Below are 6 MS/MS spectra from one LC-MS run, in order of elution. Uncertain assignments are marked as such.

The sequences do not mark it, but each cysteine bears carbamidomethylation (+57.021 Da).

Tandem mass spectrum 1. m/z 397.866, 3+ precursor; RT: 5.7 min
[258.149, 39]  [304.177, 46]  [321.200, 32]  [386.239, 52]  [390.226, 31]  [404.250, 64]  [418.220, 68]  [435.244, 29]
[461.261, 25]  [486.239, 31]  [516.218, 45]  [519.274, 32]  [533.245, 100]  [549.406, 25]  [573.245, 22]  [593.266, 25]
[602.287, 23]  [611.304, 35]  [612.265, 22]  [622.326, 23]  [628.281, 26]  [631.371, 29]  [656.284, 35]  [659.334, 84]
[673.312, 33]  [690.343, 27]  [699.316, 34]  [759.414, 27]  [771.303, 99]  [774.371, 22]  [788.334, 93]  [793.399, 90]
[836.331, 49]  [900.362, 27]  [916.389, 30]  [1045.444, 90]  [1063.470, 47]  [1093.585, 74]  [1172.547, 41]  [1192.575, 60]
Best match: RFNDGT[Dehydrated]DEKK
Conf.: moderate, 80%
Other possibilities: RFNDGTD[Dehydrated]EKK (very low, 5%)
Taxon: Mus musculus; Neutral mass: 1190.576 Da
What each peak is (best match): 304.177 (b2+) | 386.239 (y3-H2O+) | 390.226 (a3+) | 404.250 (y3+) | 418.220 (b3+) | 516.218 (b4-NH3+) | 519.274 (y4+) | 533.245 (b4+) | 573.245 (b5-NH3+) | 656.284 (b6-NH3+) | 659.334 (y6+) | 673.312 (b6+) | 771.303 (b7-NH3+) | 774.371 (y7+) | 788.334 (b7+) | 900.362 (b8-NH3+)

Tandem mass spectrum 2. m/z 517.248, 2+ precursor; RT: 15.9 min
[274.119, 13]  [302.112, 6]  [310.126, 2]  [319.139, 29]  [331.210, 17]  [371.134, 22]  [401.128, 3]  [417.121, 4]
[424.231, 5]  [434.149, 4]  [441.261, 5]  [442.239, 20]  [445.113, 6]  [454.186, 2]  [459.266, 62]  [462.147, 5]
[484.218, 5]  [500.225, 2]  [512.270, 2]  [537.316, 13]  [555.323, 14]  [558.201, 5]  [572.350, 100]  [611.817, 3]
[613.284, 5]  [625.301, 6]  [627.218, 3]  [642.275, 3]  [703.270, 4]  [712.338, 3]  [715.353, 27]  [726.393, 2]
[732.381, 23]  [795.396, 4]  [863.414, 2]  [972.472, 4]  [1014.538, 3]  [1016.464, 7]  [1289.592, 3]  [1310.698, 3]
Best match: GD[Dehydrated]FCIQVGR
Conf.: high, 85%
Other possibilities: something unlisted (very low, 15%)
Chemical formula: C44H68N14O13S; Neutral mass: 1032.481 Da
What each peak is: 274.119 (a3+) | 302.112 (b3+) | 331.210 (y3+) | 434.149 (a4+) | 442.239 (y4-NH3+) | 459.266 (y4+) | 462.147 (b4+) | 555.323 (y5-NH3+) | 572.350 (y5+) | 715.353 (y6-NH3+) | 732.381 (y6+)

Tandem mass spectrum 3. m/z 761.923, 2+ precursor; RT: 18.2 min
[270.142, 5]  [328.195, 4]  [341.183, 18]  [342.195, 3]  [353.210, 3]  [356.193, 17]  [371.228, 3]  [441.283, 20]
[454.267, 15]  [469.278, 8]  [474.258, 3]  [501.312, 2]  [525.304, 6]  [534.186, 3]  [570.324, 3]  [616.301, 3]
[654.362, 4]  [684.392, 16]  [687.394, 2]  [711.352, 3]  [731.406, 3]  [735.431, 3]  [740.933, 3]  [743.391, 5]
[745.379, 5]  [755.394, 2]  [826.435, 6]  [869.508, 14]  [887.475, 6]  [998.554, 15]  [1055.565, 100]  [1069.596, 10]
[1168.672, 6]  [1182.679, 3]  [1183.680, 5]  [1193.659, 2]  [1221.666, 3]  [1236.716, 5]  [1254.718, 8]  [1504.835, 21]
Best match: [Formyl]-QLALAEGKPIETPK
Conf.: high, 90%
Chemical formula: C68H115N17O22; Taxon: Mus musculus; Neutral mass: 1521.831 Da
What each peak is: 270.142 (b2+) | 341.183 (b3+) | 454.267 (b4+) | 474.258 (y4+) | 525.304 (b5+) | 570.324 (y5-NH3+) | 684.392 (y6+) | 869.508 (y8+) | 998.554 (y9+) | 1069.596 (y10+) | 1182.679 (y11+)

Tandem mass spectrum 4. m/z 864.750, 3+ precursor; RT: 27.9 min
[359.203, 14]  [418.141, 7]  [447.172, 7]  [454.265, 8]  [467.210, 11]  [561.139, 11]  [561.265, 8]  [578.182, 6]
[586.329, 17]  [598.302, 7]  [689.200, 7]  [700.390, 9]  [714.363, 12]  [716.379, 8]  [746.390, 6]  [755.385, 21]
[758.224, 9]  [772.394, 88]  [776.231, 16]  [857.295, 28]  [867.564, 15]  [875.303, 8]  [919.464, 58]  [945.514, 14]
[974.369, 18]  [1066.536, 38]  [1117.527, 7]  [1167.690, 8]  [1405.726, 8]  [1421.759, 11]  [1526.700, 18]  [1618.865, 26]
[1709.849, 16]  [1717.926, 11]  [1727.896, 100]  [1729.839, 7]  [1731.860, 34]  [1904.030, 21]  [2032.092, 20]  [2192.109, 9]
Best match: CEQCQ[Ammonia-loss]SVVKPDIVFFGENLPSR
Conf.: low, 60%
Other possibilities: CEQ[Ammonia-loss]CQSVVKPDIVFFGENLPSR (very low, 10%); something unlisted (very low, 30%)
Neutral mass: 2591.228 Da
What each peak is (best match): 359.203 (y3+) | 418.141 (b3+) | 454.265 (int. KPDI) | 561.139 (b4-NH3+) | 586.329 (y5+) | 689.200 (b5+) | 758.224 (b6-H2O+) | 772.394 (y7+) | 776.231 (b6+) | 857.295 (b7-H2O+) | 875.303 (b7+) | 919.464 (y8+) | 974.369 (b8+) | 1066.536 (y9+) | 1117.527 (b19++) | 1526.700 (b13+) | 1618.865 (y14+) | 1717.926 (y15+) | 1904.030 (y17+)

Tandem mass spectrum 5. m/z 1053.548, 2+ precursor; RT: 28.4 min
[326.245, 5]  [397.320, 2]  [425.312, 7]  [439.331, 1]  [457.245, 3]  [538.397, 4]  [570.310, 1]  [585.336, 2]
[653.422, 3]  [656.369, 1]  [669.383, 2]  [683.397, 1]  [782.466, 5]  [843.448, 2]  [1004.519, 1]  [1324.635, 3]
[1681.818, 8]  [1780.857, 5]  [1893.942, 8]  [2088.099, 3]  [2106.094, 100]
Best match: VLLVIDEPHTDW[Dioxidation]AKYFK
Conf.: high, 85%
Other possibilities: something unlisted (very low, 15%)
Chemical formula: C100H148N22O28; Taxon: Mus musculus; Neutral mass: 2105.081 Da
What each peak is: 326.245 (b3+) | 397.320 (a4+) | 425.312 (b4+) | 439.331 (int. LLVI) | 457.245 (y3+) | 538.397 (b5+) | 585.336 (y4+) | 653.422 (b6+) | 782.466 (b7+) | 1324.635 (y10+) | 1780.857 (y14+) | 1893.942 (y15+) | 2106.094 (precursor+)

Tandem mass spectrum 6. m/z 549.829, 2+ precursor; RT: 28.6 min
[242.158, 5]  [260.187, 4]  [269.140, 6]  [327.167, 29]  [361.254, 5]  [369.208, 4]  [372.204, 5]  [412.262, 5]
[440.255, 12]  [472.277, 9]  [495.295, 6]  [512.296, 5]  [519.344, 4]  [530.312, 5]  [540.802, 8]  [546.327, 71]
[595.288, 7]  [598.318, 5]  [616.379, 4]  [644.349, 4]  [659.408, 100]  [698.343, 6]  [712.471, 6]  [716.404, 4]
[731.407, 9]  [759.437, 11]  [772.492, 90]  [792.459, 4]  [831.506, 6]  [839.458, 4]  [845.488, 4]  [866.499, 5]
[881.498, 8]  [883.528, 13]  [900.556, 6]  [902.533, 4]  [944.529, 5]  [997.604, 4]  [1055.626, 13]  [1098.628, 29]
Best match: [Formyl]-GLQILGQTLK
Conf.: high, 85%
Other possibilities: something unlisted (very low, 15%)
Chemical formula: C49H87N13O15; Neutral mass: 1097.643 Da
What each peak is: 327.167 (b3+) | 440.255 (b4+) | 472.277 (y4-NH3+) | 546.327 (y5+) | 659.408 (y6+) | 772.492 (y7+) | 839.458 (b8+) | 883.528 (y8-NH3+) | 900.556 (y8+)

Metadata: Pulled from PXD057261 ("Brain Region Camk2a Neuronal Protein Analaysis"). The sample originates from Mus musculus. Experimental condition: extract: BONCAT-labelled protein enrichment (DBCO beads). Digestion of the proteins employed trypsin. MS instrument: timsTOF Pro.